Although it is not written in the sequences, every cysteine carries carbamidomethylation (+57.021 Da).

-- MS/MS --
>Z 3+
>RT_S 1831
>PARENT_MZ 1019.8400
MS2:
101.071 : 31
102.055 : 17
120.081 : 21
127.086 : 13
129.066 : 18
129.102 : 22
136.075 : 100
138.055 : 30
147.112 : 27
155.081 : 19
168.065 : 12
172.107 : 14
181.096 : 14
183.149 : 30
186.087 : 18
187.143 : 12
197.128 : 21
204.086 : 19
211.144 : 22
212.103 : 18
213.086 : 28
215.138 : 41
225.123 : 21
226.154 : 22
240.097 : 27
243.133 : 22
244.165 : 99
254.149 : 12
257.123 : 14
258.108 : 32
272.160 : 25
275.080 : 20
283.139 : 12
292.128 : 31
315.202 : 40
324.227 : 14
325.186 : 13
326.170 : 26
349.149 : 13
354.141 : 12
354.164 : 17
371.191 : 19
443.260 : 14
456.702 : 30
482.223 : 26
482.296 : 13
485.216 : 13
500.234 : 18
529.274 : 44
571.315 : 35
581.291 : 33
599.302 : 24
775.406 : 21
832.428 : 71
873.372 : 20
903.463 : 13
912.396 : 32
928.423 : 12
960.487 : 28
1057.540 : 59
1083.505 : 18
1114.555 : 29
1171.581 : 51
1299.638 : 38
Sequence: ELEQVCNPIITGLYQGAGGPGAGGFGAQAPK
Confidence in the match: 99%
Alternatives: none close
Modified residues: only the fixed ones
Formula: C134H209N37O43S
Monoisotopic mass: 3056.5026 Da
Share of listed intensity explained: 84%
Backbone bonds with an ion: 18 of 30
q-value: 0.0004
Order taken from the database: E1-L2, E3-Q4, C6-N7, P8-I9, I10-Q15, G16-A17, G24-F25, G26-A27
Explained peaks:
  101.071 imm(Q)
  102.055 a(1)+
  120.081 imm(F)
  127.086 int. GP-CO
  129.066 int. GA
  129.102 y(1)-H2O+
  136.075 imm(Y)
  147.112 y(1)+
  155.081 int. GP
  183.149 int. PI-CO
  186.087 int. QG
  211.144 int. PI
  212.103 int. NP
  215.138 a(2)+
  225.123 b(2)-H2O+
  226.154 y(2)-H2O+
  240.097 int. EQ-H2O
  243.133 b(2)+
  244.165 y(2)+
  254.149 int. ITG-H2O
  257.123 int. QGA
  258.108 int. EQ
  272.160 int. ITG
  275.080 int. CN
  283.139 int. AGGP
  292.128 int. YQ
  315.202 y(3)+
  324.227 int. PII
  325.186 int. NPI
  349.149 int. YQG
  354.164 b(3)-H2O+
  371.191 int. LEQ
  443.260 y(4)+
  482.223 b(4)-H2O+
  482.296 int. PIITG
  485.216 int. CNPI
  500.234 b(4)+
  529.274 y(12)++
  571.315 y(6)+
  581.291 b(5)-H2O+
  599.302 b(5)+
  775.406 y(8)+
  832.428 y(9)+
  873.372 b(7)+
  903.463 y(10)+
  960.487 y(11)+
  1057.540 y(12)+
  1083.505 b(9)+
  1114.555 y(13)+
  1171.581 y(14)+
  1299.638 y(16)+

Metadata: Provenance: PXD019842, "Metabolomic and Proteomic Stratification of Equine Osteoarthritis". Species sampled: Equus caballus. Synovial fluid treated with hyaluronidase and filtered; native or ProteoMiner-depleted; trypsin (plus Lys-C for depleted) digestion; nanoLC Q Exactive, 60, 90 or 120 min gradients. Conditions of this sample: material: synovial fluid; extract: ProteoMiner depleted. enzyme=trypsin. The mass spectrometer was Q Exactive.